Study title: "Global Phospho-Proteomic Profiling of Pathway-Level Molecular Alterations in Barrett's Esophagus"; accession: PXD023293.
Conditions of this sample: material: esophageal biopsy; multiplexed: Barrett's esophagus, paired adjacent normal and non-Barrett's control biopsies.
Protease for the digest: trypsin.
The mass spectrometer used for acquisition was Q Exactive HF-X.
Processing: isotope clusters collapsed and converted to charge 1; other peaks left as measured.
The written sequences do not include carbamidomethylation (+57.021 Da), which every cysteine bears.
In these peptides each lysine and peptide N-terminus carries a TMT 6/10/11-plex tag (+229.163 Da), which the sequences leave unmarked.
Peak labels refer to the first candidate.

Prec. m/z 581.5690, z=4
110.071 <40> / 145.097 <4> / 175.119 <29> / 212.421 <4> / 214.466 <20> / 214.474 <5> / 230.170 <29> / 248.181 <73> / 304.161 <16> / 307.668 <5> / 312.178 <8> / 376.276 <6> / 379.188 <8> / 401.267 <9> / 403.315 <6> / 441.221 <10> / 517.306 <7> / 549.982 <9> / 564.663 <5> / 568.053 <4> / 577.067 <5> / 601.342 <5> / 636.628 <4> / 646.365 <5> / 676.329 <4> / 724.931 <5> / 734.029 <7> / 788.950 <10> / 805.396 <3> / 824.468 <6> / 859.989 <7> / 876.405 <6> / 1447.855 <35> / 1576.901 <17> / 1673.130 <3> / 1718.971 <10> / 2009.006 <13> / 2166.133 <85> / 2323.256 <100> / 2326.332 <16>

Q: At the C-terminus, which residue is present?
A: R, arginine.

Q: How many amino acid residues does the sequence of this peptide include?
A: A total of 14 residues.

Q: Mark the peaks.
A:
175.119,y1
304.161,y2
676.329,y6
876.405,y8
401.267,b4+++
1447.855,b6
1576.901,b7
788.950,b7++
824.468,b8++
549.982,b8+++
1718.971,b9
859.989,b9++
577.067,prec-H2O++++
2323.256,prec
230.170,cleaved tag

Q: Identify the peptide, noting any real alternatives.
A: KQKEMDEAATAEER
Assignment confidence: 99%

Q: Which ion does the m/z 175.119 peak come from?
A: What appears at m/z 175.119 is y1, namely the last residue (R), charge 1+.